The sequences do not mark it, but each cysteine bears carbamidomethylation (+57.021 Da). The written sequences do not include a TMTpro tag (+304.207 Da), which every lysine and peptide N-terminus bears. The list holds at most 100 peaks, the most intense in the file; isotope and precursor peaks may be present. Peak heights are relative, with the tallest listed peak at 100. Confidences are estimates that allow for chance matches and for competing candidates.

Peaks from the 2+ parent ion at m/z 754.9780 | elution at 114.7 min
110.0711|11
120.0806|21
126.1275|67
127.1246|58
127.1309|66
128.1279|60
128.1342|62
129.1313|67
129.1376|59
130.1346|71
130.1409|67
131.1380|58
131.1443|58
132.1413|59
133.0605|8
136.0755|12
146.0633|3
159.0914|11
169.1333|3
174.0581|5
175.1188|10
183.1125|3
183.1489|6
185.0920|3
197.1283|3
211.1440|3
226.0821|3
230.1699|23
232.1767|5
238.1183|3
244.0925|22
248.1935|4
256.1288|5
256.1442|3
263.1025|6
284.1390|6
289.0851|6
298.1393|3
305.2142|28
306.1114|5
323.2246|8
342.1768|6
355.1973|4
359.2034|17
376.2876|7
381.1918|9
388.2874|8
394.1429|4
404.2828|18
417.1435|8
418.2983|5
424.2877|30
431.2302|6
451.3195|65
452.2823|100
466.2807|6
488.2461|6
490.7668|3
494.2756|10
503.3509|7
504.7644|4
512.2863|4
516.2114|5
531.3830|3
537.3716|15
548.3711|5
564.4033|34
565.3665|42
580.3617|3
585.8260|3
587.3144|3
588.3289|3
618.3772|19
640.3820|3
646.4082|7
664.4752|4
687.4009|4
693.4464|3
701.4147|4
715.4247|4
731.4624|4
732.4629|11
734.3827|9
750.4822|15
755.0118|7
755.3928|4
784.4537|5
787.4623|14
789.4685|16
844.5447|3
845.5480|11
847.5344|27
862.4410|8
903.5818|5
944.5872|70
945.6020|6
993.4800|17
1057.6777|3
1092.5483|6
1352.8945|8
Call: FIPPWLK
Probability correct: 98%
Mods: only the fixed ones; Molecular formula: C64[13C]14H119N11[15N]4O14; Error: +0.2 ppm; Intensity explained: 73%; Backbone bonds with an ion: 6 of 6; From protein: Band 4.1-like protein 2 (Epb41l2, O70318); Position in protein: 76-82; Species: Mus musculus; Neutral mass: 1507.941 Da; Order taken from the database: none
Assigned peaks: 120.0806 = imm F; 126.1275 = reporter; 127.1246 = reporter; 127.1309 = reporter; 128.1279 = reporter; 128.1342 = reporter; 129.1313 = reporter; 129.1376 = reporter; 130.1346 = reporter; 130.1409 = reporter; 131.1380 = reporter; 131.1443 = reporter; 132.1413 = reporter; 159.0914 = imm W; 183.1489 = IP-CO internal; 211.1440 = IP internal; 256.1442 = PW-CO internal; 284.1390 = PW internal; 305.2142 = cleaved tag; 381.1918 = PPW internal; 424.2877 = a1; 451.3195 = y1; 452.2823 = b1; 494.2756 = IPPW internal; 537.3716 = a2; 564.4033 = y2; 565.3665 = b2; 750.4822 = y3; 847.5344 = y4; 944.5872 = y5; 1057.6777 = y6

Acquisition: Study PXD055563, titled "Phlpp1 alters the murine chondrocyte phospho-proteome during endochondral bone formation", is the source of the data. The sample originates from Mus musculus. Sample details: material: chondrocytes; extract: total protein (unenriched); fraction: 08. The protein sample was treated with trypsin for digestion. Acquisition was done on Orbitrap Fusion Lumos.